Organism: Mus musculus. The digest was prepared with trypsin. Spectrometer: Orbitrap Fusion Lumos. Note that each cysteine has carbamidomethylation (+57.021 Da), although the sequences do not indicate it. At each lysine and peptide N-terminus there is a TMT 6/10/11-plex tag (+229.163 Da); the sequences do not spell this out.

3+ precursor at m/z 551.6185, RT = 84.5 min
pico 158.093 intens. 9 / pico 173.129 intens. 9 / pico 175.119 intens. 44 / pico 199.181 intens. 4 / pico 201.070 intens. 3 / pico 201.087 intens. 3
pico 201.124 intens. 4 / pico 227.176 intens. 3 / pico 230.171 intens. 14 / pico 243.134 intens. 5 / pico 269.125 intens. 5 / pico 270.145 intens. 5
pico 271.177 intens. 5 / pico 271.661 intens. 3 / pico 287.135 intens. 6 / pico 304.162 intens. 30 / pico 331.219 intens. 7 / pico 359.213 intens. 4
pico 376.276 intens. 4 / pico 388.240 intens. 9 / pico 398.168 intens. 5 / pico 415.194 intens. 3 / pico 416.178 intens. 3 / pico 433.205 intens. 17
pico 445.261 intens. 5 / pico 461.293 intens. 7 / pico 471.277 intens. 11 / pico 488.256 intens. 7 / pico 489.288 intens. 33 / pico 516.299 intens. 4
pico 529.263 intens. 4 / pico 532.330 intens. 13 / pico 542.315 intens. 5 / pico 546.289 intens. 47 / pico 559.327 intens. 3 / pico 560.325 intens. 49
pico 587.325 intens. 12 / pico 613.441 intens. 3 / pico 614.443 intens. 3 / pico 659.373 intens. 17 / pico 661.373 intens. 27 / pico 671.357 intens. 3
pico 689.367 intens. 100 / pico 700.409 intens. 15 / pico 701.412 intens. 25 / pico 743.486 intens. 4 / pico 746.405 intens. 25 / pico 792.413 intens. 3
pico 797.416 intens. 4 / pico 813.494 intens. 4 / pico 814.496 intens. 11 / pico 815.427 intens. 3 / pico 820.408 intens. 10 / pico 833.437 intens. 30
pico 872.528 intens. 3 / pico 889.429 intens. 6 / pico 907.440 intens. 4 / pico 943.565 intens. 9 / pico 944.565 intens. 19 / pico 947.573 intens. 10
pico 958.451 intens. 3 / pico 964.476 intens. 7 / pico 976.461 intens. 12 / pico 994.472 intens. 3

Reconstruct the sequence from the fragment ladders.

The precursor m/z of 551.6185 at charge 3+ translates to a neutral mass of 1651.834 Da.

From a start of water plus a proton (19.018), the y ions read from the C-terminal end:
y1 175.119: +156.101 = R
y2 304.162: +129.043 = E
y3 433.205: +129.043 = E
y4 546.289: +113.084 = L/I
y5 659.373: +113.084 = L/I
y6 746.405: +87.032 = S
y7 833.437: +87.032 = S
y8 964.476: +131.039 = M
Last y ion to whole peptide (MH+): 688.36 = an unassigned stretch

Beginning at a proton (1.007), read the b ions from the N-terminus:
b1 331.219: +330.212 = T with the terminal +229.16
b2 388.240: +57.021 = G
b3 489.288: +101.048 = T
b4 560.325: +71.037 = A
b5 689.367: +129.042 = E
b6 820.408: +131.041 = M
b7 907.440: +87.032 = S
b8 994.472: +87.032 = S

It matches TGTAEMSSILEER, which is 1651.829 Da by calculation. The mass differences alone cannot distinguish L from I.

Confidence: 99%
Marked peaks:
y1: 175.119
y2: 304.162
y3: 433.205
y4: 546.289
y5: 659.373
y6: 746.405
y7: 833.437
y8: 964.476
b1: 331.219
b2: 388.240
b3: 489.288
b4: 560.325
b5: 689.367
b6: 820.408
b7: 907.440
b8: 994.472
y1-NH3: 158.093
y2-NH3: 287.135
y3-H2O: 415.194
y3-NH3: 416.178
y4-NH3: 529.263
y7-H2O: 815.427
b3-H2O: 471.277
b4-H2O: 542.315
b5-H2O: 671.357
b7-H2O: 889.429
b8-H2O: 976.461
a3: 461.293
a4: 532.330
a5: 661.373
a6: 792.413
int. SI-CO: 173.129
int. IL-CO: 199.181
int. AE: 201.087
int. SI: 201.124
int. IL: 227.176
int. LE: 243.134
whole tag: 230.171
Further peaks fit a co-eluting peptide: EEVLILR (2+, m/z 550.85): b2 488.256, b3 587.325, y5 613.441, b4 700.409, b5 813.494